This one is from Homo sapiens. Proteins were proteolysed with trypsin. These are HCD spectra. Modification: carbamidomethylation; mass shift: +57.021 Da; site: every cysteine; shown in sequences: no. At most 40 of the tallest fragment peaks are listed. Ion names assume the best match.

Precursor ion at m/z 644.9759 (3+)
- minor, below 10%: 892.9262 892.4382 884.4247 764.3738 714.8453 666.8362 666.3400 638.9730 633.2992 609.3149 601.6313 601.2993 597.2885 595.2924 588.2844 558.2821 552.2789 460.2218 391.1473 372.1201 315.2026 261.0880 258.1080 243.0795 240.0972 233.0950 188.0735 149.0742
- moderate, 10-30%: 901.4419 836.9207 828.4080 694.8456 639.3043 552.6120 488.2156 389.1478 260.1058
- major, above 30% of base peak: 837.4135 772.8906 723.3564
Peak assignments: 723.3564 y14++ | 837.4135 y16++ | 772.8906 y15++ | 389.1478 b3+ | 260.1058 b2+ | 694.8456 y13++ | 901.4419 y17++ | 828.4080 y16-H2O++ | 639.3043 p-NH3+++ | 488.2156 b4+ | 892.9262 y17-NH3++ | 243.0795 b2-NH3+ | 609.3149 y11++ | 601.6313 y17+++ 13C | 714.8453 y14-NH3++ | 460.2218 a4+ | 638.9730 p-H2O+++ | 666.8362 y12++ 13C | 666.3400 y12++ | 258.1080 QQ(deam) internal | 601.2993 y17+++ | 892.4382 y17-H2O++ | 764.3738 y15-NH3++ | 372.1201 b3-NH3+
Call: MQQ(deam)VGGNSQTESSLPGRR
Confidence: good, 85%
Could also be: none of these (speculative, 15%)
Modified residues: deamidation on Q3 | Mass error: -3.1 ppm | Bonds covered: 7 of 17 | Neutral mass: 1931.906 Da | Residues the ladder does not order: S8-R18